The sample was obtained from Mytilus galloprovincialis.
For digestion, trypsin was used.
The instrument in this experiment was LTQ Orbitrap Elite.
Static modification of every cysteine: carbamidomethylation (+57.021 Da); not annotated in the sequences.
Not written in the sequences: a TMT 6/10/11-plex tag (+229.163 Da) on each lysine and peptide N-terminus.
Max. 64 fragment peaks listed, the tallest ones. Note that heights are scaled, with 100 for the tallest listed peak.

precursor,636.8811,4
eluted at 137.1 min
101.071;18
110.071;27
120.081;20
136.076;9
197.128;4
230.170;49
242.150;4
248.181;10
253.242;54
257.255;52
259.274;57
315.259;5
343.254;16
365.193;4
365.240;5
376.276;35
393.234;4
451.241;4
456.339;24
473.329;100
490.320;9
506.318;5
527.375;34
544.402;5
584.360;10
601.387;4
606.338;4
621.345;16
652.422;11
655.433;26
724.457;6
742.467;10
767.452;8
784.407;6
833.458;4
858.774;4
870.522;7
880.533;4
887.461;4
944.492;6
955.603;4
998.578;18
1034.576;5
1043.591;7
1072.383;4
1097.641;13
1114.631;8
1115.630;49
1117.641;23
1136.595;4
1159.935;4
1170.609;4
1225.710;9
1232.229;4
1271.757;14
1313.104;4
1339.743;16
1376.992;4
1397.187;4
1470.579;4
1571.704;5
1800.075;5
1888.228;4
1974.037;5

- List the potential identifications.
  LIAQSQQVQNHLLQIQPK, probability 99%

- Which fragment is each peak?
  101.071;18 [imm Q]
110.071;27 [imm H]
120.081;20 [?]
136.076;9 [?]
197.128;4 [?]
230.170;49 [cleaved tag]
242.150;4 [internal LQ]
248.181;10 [?]
253.242;54 [?]
257.255;52 [?]
259.274;57 [?]
315.259;5 [a1]
343.254;16 [b1]
365.193;4 [internal NHL]
365.240;5 [?]
376.276;35 [y1]
393.234;4 [?]
451.241;4 [?]
456.339;24 [b2]
473.329;100 [y2]
490.320;9 [?]
506.318;5 [?]
527.375;34 [b3]
544.402;5 [?]
584.360;10 [y3-NH3]
601.387;4 [y3]
606.338;4 [?]
621.345;16 [?]
652.422;11 [?]
655.433;26 [b4]
724.457;6 [b5-H2O]
742.467;10 [b5]
767.452;8 [?]
784.407;6 [?]
833.458;4 [?]
858.774;4 [?]
870.522;7 [b6]
880.533;4 [?]
887.461;4 [?]
944.492;6 [?]
955.603;4 [?]
998.578;18 [b7]
1034.576;5 [?]
1043.591;7 [?]
1072.383;4 [?]
1097.641;13 [?]
1114.631;8 [?]
1115.630;49 [?]
1117.641;23 [?]
1136.595;4 [?]
1159.935;4 [?]
1170.609;4 [?]
1225.710;9 [b9]
1232.229;4 [?]
1271.757;14 [?]
1313.104;4 [?]
1339.743;16 [b10]
1376.992;4 [?]
1397.187;4 [?]
1470.579;4 [?]
1571.704;5 [?]
1800.075;5 [?]
1888.228;4 [?]
1974.037;5 [?]

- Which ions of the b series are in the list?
  b1, b2, b3, b4, b5, b6, b7, b9 and b10.

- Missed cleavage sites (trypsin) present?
  Zero missed sites.